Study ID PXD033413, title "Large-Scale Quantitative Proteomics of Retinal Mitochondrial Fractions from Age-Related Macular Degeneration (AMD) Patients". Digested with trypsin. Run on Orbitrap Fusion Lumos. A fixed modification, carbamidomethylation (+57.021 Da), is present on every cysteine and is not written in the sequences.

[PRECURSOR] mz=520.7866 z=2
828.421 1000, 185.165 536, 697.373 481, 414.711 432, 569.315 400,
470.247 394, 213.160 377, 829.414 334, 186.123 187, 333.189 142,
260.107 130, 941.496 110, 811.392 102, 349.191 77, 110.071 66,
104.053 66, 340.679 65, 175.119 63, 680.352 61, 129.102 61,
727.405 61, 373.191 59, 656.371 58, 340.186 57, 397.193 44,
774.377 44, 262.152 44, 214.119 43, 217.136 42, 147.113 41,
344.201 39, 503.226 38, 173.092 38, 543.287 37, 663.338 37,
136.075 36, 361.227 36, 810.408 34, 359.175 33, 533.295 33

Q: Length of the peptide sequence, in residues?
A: 9 residues in total.

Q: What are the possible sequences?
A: VLMQVHASR
ID confidence: high

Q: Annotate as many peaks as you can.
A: 175.119 -> y1, 262.152 -> y2, 333.189 -> y3, 470.247 -> y4, 569.315 -> y5, 697.373 -> y6, 349.191 -> y6++, 828.421 -> y7, 414.711 -> y7++, 941.496 -> y8, 213.160 -> b2, 344.201 -> b3, 680.352 -> y6-NH3, 340.186 -> y6-H2O++, 340.679 -> y6-NH3++, 810.408 -> y7-H2O, 811.392 -> y7-NH3, 185.165 -> a2, 260.107 -> int. MQ, 359.175 -> int. MQV, 373.191 -> int. LMQ, 104.053 -> M immonium, 110.071 -> H immonium

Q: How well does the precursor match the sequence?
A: The theoretical m/z is 520.7871, which gives an error of -1.0 ppm.